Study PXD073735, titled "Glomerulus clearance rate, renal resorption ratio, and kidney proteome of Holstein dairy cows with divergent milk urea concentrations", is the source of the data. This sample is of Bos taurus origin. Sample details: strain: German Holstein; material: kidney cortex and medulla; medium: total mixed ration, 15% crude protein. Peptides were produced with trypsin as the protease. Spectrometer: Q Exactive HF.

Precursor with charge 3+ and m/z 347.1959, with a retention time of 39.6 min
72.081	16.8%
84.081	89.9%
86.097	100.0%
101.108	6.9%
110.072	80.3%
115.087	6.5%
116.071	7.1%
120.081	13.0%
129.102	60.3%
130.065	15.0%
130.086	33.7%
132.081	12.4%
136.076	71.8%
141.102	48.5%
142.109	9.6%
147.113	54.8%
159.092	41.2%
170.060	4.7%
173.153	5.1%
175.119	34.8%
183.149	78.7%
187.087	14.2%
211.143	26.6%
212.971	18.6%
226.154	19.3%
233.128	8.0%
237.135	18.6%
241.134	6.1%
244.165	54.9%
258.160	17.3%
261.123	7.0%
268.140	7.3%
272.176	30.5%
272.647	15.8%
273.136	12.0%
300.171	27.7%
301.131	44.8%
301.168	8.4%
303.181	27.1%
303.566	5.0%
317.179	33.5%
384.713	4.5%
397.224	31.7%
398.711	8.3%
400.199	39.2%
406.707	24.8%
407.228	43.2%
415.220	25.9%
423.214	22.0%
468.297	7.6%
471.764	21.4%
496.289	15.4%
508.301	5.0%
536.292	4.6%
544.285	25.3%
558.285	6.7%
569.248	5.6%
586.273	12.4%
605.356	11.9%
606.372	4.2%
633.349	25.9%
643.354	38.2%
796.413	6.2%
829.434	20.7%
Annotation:
y1 +K	147.113
y2 +P	244.165
y3 +Y	407.228
y4 +H	544.285
y4^2	272.647
y5 +V	643.354
y6 +W	829.434
y6^2	415.220
y7^2 +L	471.764
b2 +PL	211.143
b3 +W	397.224
b4 +V	496.289
b5 +H	633.349
b5^2	317.179
b6 +Y	796.413
b6^2	398.711
y1-H2O	129.102
y1-NH3	130.086
y2-H2O	226.154
y6-NH3^2	406.707
a2	183.149
a4	468.297
a5	605.356
internal YP-CO	233.128
internal VH	237.135
internal YP	261.123
internal LW-CO	272.176
internal HY-CO	273.136
internal LW	300.171
internal HY	301.131
internal VHY	400.199
internal WVH	423.214
internal WVHY	586.273
immonium V	72.081
immonium K-NH3	84.081
immonium L/I	86.097
immonium K	101.108
immonium H	110.072
immonium Y	136.076
immonium W	159.092
Match: PLWVHYPK - high, 99%
Formula: C53H74N12O10 | Matched intensity: 82% | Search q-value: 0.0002 | Organism: Bos taurus | Measured neutral mass: 1038.566 Da | Residues whose order the peaks leave open: none